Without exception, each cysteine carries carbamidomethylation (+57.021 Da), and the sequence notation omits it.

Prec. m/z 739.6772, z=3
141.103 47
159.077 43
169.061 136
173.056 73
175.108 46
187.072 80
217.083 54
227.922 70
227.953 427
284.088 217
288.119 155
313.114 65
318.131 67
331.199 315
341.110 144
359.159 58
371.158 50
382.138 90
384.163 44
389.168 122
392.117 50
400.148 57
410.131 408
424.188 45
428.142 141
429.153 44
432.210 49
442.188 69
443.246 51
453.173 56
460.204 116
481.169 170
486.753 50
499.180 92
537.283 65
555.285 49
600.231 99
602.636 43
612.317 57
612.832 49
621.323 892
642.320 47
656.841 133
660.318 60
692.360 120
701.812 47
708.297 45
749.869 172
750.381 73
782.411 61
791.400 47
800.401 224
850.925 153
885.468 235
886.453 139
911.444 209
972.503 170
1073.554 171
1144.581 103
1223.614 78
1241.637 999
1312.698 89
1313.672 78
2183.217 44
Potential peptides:
1) EGDGSATTDAAPATSPKAEEPSK (prob. 99%)
Monoisotopic mass: 2216.0081 Da
Cleavages seen: 14 of 22
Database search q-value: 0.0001
Source protein: Neuromodulin (Gap43, P06837)
Organism: Mus musculus
Order not shown by the fragments: E1-G2, D3-S5, P16-K17, A18-E20, P21-K23
Ions assigned:
ion	m/z
a2	159.08
b2-H2O	169.06
int. GD	173.06
b2	187.07
int. TD	217.08
b3-H2O	284.09
int. TDA	288.12
int. TTD	318.13
y3	331.20
b4-H2O	341.11
int. TDAA	359.16
int. ATTD	389.17
b5-H2O	428.14
y8++	443.25
y9++	486.75
b6-H2O	499.18
y10++	537.28
b7-H2O	600.23
y12-H2O++	612.32
y12++	621.32
y6-H2O	642.32
y13++	656.84
y6	660.32
y14++	692.36
y15++	749.87
y16-H2O++	791.40
y16++	800.40
y17++	850.93
y8	885.47
y18++	886.45
y9	972.50
y10	1073.55
y11	1144.58
y12-H2O	1223.61
y12	1241.64
y13	1312.70

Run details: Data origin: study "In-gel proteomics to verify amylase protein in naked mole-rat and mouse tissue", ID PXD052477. The study's record names Mus musculus and Heterocephalus glaber. Experimental condition: extract: in-gel tryptic digest. Cleavage enzyme: trypsin. Spectra were recorded on Orbitrap Exploris 480 using HCD fragmentation.